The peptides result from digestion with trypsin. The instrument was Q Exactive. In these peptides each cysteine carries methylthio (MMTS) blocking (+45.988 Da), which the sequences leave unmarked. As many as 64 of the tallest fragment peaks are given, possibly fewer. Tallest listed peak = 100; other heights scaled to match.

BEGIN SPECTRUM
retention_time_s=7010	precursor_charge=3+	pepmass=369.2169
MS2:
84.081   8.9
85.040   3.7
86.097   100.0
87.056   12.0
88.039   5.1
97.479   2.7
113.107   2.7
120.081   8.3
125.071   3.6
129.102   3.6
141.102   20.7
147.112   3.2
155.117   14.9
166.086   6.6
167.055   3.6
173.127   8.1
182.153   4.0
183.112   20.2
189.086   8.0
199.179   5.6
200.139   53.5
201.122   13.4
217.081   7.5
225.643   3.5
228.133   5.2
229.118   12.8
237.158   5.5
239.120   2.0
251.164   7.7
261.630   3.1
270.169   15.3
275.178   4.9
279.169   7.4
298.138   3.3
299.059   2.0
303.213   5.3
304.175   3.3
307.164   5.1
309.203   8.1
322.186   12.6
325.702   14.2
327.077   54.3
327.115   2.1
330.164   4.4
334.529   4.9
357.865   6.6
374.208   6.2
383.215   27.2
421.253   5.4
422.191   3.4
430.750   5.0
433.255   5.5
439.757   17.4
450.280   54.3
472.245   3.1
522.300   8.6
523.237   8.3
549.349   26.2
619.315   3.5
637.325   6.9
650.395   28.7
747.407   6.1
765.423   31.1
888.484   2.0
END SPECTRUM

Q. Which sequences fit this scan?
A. NILDTVFRK (99%)

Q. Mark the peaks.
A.
ion	m/z
imm. K-NH3	84.081
imm. L/I	86.097
a1	87.056
imm. D	88.039
imm. F	120.081
y1-H2O	129.102
y1	147.112
int(TV-CO)	173.127
int(TV-H2O)	183.112
int(DT-CO)	189.086
a2	200.139
int(TV)	201.122
int(DT)	217.081
y3^2+	225.643
b2	228.133
int(LD)	229.118
y4^2+	275.178
y2	303.213
int(FR)	304.175
y5^2+	325.702
int(LDT)	330.164
y6-H2O^2+	374.208
y6^2+	383.215
y7-H2O^2+	430.750
y3-NH3	433.255
y7^2+	439.757
y3	450.280
y4	549.349
y5	650.395
y6-H2O	747.407
y6	765.423